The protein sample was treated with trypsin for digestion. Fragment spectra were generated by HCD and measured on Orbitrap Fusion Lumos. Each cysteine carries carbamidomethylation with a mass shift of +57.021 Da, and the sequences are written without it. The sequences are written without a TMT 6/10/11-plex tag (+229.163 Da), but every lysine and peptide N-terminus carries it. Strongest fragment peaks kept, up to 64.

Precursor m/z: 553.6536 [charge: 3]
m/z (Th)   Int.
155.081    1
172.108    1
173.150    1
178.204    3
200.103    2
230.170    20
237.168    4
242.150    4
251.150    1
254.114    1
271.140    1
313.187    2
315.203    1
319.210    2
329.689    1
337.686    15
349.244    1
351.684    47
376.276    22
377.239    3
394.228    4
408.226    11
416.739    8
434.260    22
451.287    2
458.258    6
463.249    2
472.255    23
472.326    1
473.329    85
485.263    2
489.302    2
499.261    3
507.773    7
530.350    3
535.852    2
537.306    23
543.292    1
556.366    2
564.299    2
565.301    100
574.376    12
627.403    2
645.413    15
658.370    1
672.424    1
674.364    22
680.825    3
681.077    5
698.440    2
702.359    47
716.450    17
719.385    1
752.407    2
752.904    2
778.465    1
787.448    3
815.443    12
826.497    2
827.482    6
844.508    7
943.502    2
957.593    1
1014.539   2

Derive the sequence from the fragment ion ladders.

The precursor appears at m/z 553.6536 with charge 3+; its neutral mass is 1657.939 Da.

The y-ion series, read from the C-terminus, with a start of 19.018 (water plus a proton):
y1 376.276: +357.258 = K(+229.16)
y2 473.329: +97.053 = P
y3 574.376: +101.047 = T
y4 645.413: +71.037 = A
y5 716.450: +71.037 = A
y6 844.508: +128.058 = Q
y7 957.593: +113.085 = L/I
Delta mass, final y ion to intact peptide (MH+): 701.35 = unidentified residues

In the b series, reading runs from the N-terminus and begins at a proton (1.007):
b1 377.239: +376.232 = F with the terminal +229.16
b2 434.260: +57.021 = G
b3 565.301: +131.041 = M
b4 702.359: +137.058 = H
b5 815.443: +113.084 = L/I
b6 943.502: +128.059 = Q
b7 1014.539: +71.037 = A

The peptide comes out as FGMHLQAATPK, calculated mass 1657.938 Da. Note that the steps do not separate L from I.

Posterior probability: 0.99
Labelled peaks:
int(QA-CO): 172.108
int(QA): 200.103
cleaved tag: 230.170
y2^2+: 237.168
int(LQ): 242.150
int(HL): 251.150
int(QAA): 271.140
int(LQA): 313.187
a1: 349.244
b4^2+: 351.684
y1: 376.276
b1: 377.239
b5^2+: 408.226
b2: 434.260
b6-H2O^2+: 463.249
b6^2+: 472.255
y2: 473.329
b7-NH3^2+: 499.261
b7^2+: 507.773
a3: 537.306
b8^2+: 543.292
y3-H2O: 556.366
b3: 565.301
y3: 574.376
y4-H2O: 627.403
y4: 645.413
a4: 674.364
y5-H2O: 698.440
b4: 702.359
y5: 716.450
a5: 787.448
b5: 815.443
y6-H2O: 826.497
y6-NH3: 827.482
y6: 844.508
b6: 943.502
y7: 957.593
b7: 1014.539